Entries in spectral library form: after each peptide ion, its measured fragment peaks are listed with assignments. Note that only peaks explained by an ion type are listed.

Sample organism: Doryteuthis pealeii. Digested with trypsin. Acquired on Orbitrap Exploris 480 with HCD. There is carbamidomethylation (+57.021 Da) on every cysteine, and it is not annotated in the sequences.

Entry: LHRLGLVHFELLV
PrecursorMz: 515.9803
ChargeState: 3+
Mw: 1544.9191
peakList:
  231.171: 0.079  # y2
  249.123: 0.041  # int. FE-CO
  251.151: 0.087  # b2
  277.118: 0.050  # int. FE
  285.135: 0.089  # int. HF
  345.724: 0.053  # b6++
  390.203: 0.068  # int. FEL
  395.258: 0.091  # b7++
  396.168: 0.069  # int. HFE-H2O
  407.247: 0.068  # b3
  414.178: 0.078  # int. HFE
  463.788: 1.000  # b8++
  537.323: 0.383  # b9++
  601.844: 0.985  # b10++
  658.387: 0.101  # b11++
  662.448: 0.051  # a6
  690.443: 0.136  # b6
  761.515: 0.250  # a7
  789.510: 0.741  # b7
  926.565: 0.147  # b8
Confidence: very high